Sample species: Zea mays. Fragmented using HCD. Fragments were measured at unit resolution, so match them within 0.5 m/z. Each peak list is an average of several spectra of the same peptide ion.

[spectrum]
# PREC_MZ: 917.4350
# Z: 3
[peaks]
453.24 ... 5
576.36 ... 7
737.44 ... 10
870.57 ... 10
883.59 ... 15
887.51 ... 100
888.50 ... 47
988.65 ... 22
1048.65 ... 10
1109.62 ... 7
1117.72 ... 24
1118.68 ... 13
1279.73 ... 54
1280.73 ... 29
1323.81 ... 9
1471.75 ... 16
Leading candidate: TLSTLTEHPEGLPGAEETPEYADHR
Conf.: strong, 90%
Modifications: none
Molecular formula: C118H180N32O44
Calculated monoisotopic mass: 2749.2831 Da
Stretches of unproven order: T1-H8, P9-E10, G11-L12, P13-E16, P19-R25
Ions assigned:
y7: 887.51
b12: 1279.73
y7 iso1: 888.50
b12 iso1: 1280.73
y9: 1117.72
y8: 988.65
y13: 1471.75
b8: 883.59
y9 iso1: 1118.68
y7-NH3: 870.57
b10: 1109.62